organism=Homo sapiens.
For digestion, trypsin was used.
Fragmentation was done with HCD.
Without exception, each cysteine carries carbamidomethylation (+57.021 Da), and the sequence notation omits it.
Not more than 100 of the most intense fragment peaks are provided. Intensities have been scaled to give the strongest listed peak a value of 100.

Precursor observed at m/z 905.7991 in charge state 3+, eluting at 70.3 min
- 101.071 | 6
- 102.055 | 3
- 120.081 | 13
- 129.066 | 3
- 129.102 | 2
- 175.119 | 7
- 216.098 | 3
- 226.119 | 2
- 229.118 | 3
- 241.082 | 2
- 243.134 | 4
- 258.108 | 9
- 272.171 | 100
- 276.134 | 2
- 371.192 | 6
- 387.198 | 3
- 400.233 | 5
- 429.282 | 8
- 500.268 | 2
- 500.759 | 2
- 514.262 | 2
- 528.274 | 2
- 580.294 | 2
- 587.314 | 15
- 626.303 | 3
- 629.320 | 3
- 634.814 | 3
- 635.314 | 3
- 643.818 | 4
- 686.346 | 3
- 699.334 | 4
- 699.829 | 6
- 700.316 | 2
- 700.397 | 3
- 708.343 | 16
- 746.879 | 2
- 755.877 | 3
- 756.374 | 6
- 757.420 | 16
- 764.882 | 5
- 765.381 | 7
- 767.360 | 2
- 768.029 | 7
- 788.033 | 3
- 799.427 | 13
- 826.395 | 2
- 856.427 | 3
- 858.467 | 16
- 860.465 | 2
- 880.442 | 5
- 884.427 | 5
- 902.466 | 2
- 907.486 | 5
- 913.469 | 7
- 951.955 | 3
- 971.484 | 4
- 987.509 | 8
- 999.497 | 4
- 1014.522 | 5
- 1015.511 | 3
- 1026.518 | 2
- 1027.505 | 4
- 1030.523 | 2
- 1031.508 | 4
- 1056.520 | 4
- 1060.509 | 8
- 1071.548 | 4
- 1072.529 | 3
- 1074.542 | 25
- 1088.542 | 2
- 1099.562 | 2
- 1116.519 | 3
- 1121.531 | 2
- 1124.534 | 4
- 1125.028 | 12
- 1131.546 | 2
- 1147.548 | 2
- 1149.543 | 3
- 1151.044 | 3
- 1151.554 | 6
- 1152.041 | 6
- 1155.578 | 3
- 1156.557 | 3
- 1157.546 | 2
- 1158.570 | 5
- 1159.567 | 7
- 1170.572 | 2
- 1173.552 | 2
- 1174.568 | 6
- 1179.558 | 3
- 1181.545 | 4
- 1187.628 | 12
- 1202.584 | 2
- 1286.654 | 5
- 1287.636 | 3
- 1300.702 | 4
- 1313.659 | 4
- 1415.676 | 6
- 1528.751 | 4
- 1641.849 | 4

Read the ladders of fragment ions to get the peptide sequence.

Neutral precursor mass: 2714.375 Da, from m/z 905.7991 at charge 3+.

y ladder, starting at 19.018 for water plus a proton, read from the C-terminus:
y1 175.119: +156.101 = R
y2 272.171: +97.052 = P
y3 387.198: +115.027 = D
y5 587.314: +200.116 = a gap that fits L/I + S, or T + V (order open)
y6 700.397: +113.083 = L/I
y7 757.420: +57.023 = G
y8 858.467: +101.047 = T
y9 987.509: +129.042 = E
y10 1074.542: +87.033 = S
y11 1187.628: +113.086 = L/I
y12 1300.702: +113.074 = L/I
Taking the last y ion from MH+ leaves 1414.68 = a gap, not read here

b ladder (N-terminus first), start = proton (1.007):
b2 243.134: +242.127 = a gap that fits E + L/I, or K + N (order open)
b4 528.274: +285.140 = a gap that fits E + R, or V + W (order open)
b5 629.320: +101.046 = T
b6 686.346: +57.026 = G
b7 799.427: +113.081 = L/I
b8 913.469: +114.042 = N
b9 1014.522: +101.053 = T
b10 1071.548: +57.026 = G
b11 1158.570: +87.022 = S
b13 1415.676: +257.106 = a gap that fits A + W, or E + Q (order open)
b14 1528.751: +113.075 = L/I
b15 1641.849: +113.098 = L/I

From these steps alone: [gap 242.127][gap 285.140]TGLNTGS[gap 257.106]LLSETGL[gap 200.116]DPR. L = Leu or Ile.

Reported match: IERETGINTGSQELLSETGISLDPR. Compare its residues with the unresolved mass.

Gap 242.127 -> IE (242.127)
Gap 285.140 -> RE (285.144)
Gap 257.106 -> QE (257.101)
Gap 200.116 -> SL (200.116)
Peptide mass: 2714.372 Da (calculated).

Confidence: 99%
Matched peaks: y2 272.171, y10 1074.542, y7 757.420, b13(2+) 708.343, y8 858.467, y5 587.314, b7 799.427, y11 1187.628, int QE 258.108, y9 987.509, b8 913.469, y1 175.119, b11 13C 1159.567, b14(2+) 13C 765.381, b13 1415.676, b13-NH3(2+) 699.829, int QEL 371.192, b14-NH3(2+) 756.374, imm. Q 101.071, b14(2+) 764.882, b11 1158.570, b9 1014.522, b10 1071.548, b15 1641.849, b14 1528.751, b12(2+) 643.818, y10-H2O 1056.520, b13-H2O(2+) 699.334, b19-H2O(2+) 999.497, y12 1300.702, b18-NH3(2+) 971.484, b2 243.134, b14-H2O(2+) 755.877, b6 686.346, y3 387.198, y6 700.397, int NT 216.098, b12-NH3(2+) 635.314, b5 629.320, int LD 229.118, y19(2+) 1015.511, b12-H2O(2+) 634.814, b16-NH3(2+) 856.427, imm. E 102.055, b4 528.274, b21-H2O(2+) 1099.562